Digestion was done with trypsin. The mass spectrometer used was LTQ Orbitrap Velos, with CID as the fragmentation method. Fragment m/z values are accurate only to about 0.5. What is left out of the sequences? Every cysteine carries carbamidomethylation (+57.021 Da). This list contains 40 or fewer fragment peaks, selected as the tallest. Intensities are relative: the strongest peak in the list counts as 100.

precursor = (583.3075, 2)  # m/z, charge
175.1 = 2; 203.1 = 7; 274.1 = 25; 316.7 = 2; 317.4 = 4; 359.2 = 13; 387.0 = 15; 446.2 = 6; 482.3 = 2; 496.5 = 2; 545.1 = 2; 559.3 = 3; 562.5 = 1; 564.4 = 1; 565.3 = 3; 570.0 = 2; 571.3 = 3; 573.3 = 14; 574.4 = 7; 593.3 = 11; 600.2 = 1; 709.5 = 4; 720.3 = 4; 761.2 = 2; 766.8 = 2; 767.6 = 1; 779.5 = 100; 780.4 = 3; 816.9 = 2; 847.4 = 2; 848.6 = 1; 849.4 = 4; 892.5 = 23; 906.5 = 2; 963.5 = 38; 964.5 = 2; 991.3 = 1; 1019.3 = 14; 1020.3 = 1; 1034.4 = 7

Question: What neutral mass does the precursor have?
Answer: 1164.600 Da [(m/z − 1.00728) × 2].

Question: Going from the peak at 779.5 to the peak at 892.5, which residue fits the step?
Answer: A gap of 113.0 fits leucine or isoleucine (L/I), residue mass 113.1.

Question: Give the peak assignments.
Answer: 779.5: y6, 963.5: y8, 274.1: b3, 892.5: y7, 387.0: b4, 573.3: b5, 1019.3: b9, 359.2: a4, 593.3: y5, 203.1: b2, 1034.4: y9, 446.2: y4, 720.3: b6, 317.4: y3, 849.4: b7, 780.4: y6 M+1, 964.5: y8 M+1, 1020.3: b9 M+1

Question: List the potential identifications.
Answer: MAAIWFEGIK
How sure: confident, 99%

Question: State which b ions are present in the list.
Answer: b2, b3, b4, b5, b6, b7 and b9.

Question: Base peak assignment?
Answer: m/z 779.5 is due to y6, that is, the last 6 residues (WFEGIK), charge 1+.

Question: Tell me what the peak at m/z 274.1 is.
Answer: The identity of the m/z 274.1 peak is b3: the first 3 residues (MAA), charge 1+.